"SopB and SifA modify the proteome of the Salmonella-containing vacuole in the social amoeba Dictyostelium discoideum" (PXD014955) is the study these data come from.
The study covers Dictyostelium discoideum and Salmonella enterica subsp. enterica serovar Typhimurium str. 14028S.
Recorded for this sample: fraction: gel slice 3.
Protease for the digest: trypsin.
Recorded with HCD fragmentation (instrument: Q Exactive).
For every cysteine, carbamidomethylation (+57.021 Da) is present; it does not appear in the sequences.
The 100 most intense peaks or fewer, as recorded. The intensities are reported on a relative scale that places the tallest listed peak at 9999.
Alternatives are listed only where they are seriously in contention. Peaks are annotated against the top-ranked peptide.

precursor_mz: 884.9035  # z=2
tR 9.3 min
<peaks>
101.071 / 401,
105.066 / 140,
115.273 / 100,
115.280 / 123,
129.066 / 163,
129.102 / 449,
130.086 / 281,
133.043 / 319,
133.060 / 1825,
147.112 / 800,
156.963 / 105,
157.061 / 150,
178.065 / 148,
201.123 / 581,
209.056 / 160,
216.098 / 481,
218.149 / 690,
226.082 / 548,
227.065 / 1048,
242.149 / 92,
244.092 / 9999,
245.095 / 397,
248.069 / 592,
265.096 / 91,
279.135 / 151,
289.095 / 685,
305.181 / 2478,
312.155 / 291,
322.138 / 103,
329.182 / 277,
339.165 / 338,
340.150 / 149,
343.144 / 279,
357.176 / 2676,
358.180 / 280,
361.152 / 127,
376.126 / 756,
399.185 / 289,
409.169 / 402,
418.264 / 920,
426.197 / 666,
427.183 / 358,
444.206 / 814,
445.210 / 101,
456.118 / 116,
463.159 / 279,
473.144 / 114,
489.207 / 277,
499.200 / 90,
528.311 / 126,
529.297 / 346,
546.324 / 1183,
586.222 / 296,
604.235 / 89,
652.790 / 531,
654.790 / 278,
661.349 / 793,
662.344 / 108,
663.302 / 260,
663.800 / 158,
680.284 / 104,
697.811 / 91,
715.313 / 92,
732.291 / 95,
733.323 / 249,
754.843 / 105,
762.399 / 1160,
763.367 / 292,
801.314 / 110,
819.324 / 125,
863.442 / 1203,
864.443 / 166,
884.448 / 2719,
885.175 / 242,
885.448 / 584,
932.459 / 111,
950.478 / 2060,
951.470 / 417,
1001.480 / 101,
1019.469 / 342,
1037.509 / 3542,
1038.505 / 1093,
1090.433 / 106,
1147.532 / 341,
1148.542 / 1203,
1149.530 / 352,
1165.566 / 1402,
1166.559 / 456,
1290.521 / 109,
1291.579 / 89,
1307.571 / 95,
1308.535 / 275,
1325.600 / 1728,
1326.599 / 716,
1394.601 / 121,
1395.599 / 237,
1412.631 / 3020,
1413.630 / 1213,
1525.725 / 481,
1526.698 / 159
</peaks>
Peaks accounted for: 147.112 -> y1 +K | 218.149 -> y2 +A | 305.181 -> y3 +S | 418.264 -> y4 +L | 546.324 -> y5 +Q | 661.349 -> y6 +D | 762.399 -> y7 +T | 863.442 -> y8 +T | 950.478 -> y9 +S | 1037.509 -> y10 +S | 1165.566 -> y11 +Q | 1325.600 -> y12 +C | 663.302 -> y12²⁺ | 1412.631 -> y13 +S | 1525.725 -> y14 +L | 763.367 -> y14²⁺ | 244.092 -> b2 +DQ | 357.176 -> b3 +L | 444.206 -> b4 +S | 604.235 -> b5 +C | 732.291 -> b6 +Q | 819.324 -> b7 +S | 129.102 -> y1-H2O | 130.086 -> y1-NH3 | 201.123 -> y2-NH3 | 528.311 -> y5-H2O | 529.297 -> y5-NH3 | 932.459 -> y9-H2O | 1148.542 -> y11-NH3 | 1307.571 -> y12-H2O | 654.790 -> y12-NH3²⁺ | 1394.601 -> y13-H2O | 1395.599 -> y13-NH3 | 697.811 -> y13-H2O²⁺ | 754.843 -> y14-NH3²⁺ | 226.082 -> b2-H2O | 227.065 -> b2-NH3 | 339.165 -> b3-H2O | 340.150 -> b3-NH3 | 426.197 -> b4-H2O | 427.183 -> b4-NH3 | 586.222 -> b5-H2O | 801.314 -> b7-H2O | 1090.433 -> b10-H2O | 216.098 -> a2 | 329.182 -> a3 | 242.149 -> int QL | 248.069 -> int SC | 289.095 -> int CQ | 343.144 -> int LSC-H2O | 361.152 -> int LSC | 376.126 -> int SCQ | 463.159 -> int SCQS | 101.071 -> immonium Q | 133.043 -> immonium C(cam) | 245.095 -> b2 iso1 | 358.180 -> b3 iso1 | 445.210 -> b4 iso1 | 663.800 -> y12²⁺ iso1 | 864.443 -> y8 iso1 | 1038.505 -> y10 iso1 | 1326.599 -> y12 iso1 | 1413.630 -> y13 iso1
Proposed peptide: DQLSCQSSTTDQLSAK (near certain, 99%)
Modified residues: only the fixed ones
Elemental formula: C69H117N21O31S
Mass error: -1.2 ppm
Share of listed intensity explained: 81%
Bond coverage: 14 of 15
Species: Dictyostelium discoideum
Precursor neutral mass: 1767.792 Da
Residues the ladder does not order: D1-Q2